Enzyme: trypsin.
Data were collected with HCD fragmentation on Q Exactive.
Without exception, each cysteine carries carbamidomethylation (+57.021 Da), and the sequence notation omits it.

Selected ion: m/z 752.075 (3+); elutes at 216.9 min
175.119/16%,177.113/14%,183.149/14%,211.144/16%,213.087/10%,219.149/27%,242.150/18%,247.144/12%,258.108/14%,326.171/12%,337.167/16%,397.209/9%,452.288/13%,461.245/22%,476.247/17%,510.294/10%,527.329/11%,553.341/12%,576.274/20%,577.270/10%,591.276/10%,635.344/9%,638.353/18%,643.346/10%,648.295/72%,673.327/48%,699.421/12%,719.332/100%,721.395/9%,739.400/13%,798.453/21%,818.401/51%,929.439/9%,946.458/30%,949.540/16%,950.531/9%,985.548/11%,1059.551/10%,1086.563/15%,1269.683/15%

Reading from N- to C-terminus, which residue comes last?
Arginine (R).

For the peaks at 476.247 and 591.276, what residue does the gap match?
Spacing 115.029 -> aspartate (D), residue mass 115.027.

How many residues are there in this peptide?
Residue count: 21.

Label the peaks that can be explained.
[(719.33, "y7"), (648.30, "y6"), (818.40, "y8"), (946.46, "y9"), (219.15, "a2"), (242.15, "internal LQ"), (638.35, "internal PDLALQ"), (476.25, "y4"), (175.12, "y1"), (211.14, "internal PL"), (1269.68, "y12"), (183.15, "internal PL-CO"), (452.29, "internal PLLQ"), (247.14, "b2"), (326.17, "internal PDL"), (510.29, "internal PDLAL"), (591.28, "y5"), (213.09, "internal PD"), (643.35, "b6"), (1059.55, "y10"), (397.21, "internal PDLA"), (635.34, "y12^2"), (929.44, "y9-NH3")]

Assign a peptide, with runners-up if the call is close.
FVPDLALQTPLLQVAGDEATR
Match probability: 0.99
Runners-up: nothing close

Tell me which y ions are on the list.
y1, y4, y5, y6, y7, y8, y9, y10 and y12.

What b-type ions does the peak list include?
b2 and b6.

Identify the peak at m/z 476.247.
The peak at m/z 476.247 belongs to y4, i.e. the last 4 residues (EATR), charge 1+.